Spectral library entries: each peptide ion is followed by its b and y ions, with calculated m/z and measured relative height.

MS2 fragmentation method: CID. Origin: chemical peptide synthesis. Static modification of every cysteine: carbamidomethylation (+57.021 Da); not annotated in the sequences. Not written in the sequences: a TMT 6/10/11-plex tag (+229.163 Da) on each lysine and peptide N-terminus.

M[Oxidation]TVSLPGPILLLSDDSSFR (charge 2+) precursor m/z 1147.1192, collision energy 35
377.206	4	b1
478.253	4	b2
496.251	29	y4
577.322	10	b3
611.278	23	y5
664.354	13	b4
726.305	2	y6
777.438	29	b5
813.337	6	y7
926.421	10	y8
931.512	4	b7
1039.505	6	y9
1152.589	2	y10
1254.733	2	b10
1362.726	6	y12
1367.817	4	b11
1419.748	6	y13
1480.901	4	b12
1516.801	100	y14
1629.885	8	y15
1682.960	6	b14
1716.917	17	y16
1797.987	6	b15
1815.985	4	y17
1917.033	6	y18

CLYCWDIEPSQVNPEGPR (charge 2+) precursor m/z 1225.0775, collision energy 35
390.201	6	b1
503.285	10	b2
555.289	12	y5
666.348	10	b3
669.331	10	y6
719.352	2	y13^2
768.400	4	y7
812.392	4	y14^2
826.379	12	b4
892.407	4	y15^2
896.458	8	y8
973.939	4	y16^2
983.490	6	y9
1012.458	12	b5
1030.481	4	y17^2
1080.543	100	y10
1127.485	90	b6
1209.586	18	y11
1240.569	20	b7
1322.670	49	y12
1369.612	59	b8
1437.697	18	y13
1553.697	6	b10
1623.776	12	y14
1681.755	6	b11
1780.824	6	b12
1783.807	12	y15
1894.867	8	b13
1946.870	8	y16
1991.919	2	b14

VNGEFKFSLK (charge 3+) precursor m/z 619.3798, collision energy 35
329.239	18	b1
376.276	31	y1
443.282	11	b2
489.360	18	y2
500.303	6	b3
540.863	11	y5^2
567.340	58	b6^2
576.392	29	y3
614.397	6	y6^2
629.346	23	b4
640.874	23	b7^2
678.918	8	y7^2
684.390	29	b8^2
707.429	35	y8^2
723.460	30	y4
740.932	26	b9^2
764.450	100	y9^2
776.414	8	b5
1080.718	5	y5
1133.672	1	b6
1227.786	1	y6
1527.894	1	y9

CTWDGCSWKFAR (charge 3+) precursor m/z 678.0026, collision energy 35
390.201	4	b1
393.224	2	y3
468.784	1	y5^2
491.249	8	b2
512.300	2	y6^2
592.316	2	y7^2
620.827	100	y8^2
750.482	1	y4
771.380	5	y10^2
792.355	59	b4
820.392	11	b9^2
821.904	8	y11^2
849.376	2	b5
893.926	6	b10^2
929.444	21	b11^2
1009.407	2	b6
1096.439	2	b7
1240.646	1	y8

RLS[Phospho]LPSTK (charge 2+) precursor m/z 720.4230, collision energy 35
376.276	13	y1
386.271	9	b1
471.249	3	y6^2
477.323	8	y2
499.355	12	b2
532.789	5	b7^2
564.355	3	y3
661.408	100	y4
666.354	3	b3
774.492	43	y5
779.438	19	b4
941.491	10	y6
963.523	2	b6
1054.575	4	y7
1064.570	3	b7

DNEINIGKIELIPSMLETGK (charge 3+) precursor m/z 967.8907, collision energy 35
345.197	2	b1
376.276	3	y1
433.297	3	y2
459.240	1	b2
534.345	8	y3
546.302	1	y8^2
588.283	5	b3
663.387	6	y4
671.890	11	b8^2
701.367	4	b4
728.432	12	b9^2
776.472	6	y5
792.953	34	b10^2
815.410	5	b5
849.496	53	b11^2
906.038	100	b12^2
907.512	19	y6
928.494	5	b6
959.078	1	y13^2
985.515	2	b7
987.589	4	y14^2
994.544	4	y7
998.080	2	b14^2
1044.131	3	y15^2
1063.600	2	b15^2
1091.597	79	y8
1101.153	5	y16^2
1120.142	3	b16^2
1157.695	5	y17^2
1184.664	5	b17^2
1204.681	8	y9
1222.216	1	y18^2
1235.187	2	b18^2
1279.237	4	y19^2
1317.765	5	y10
1446.807	4	y11
1559.892	2	y12
1697.984	1	b11
1811.068	3	b12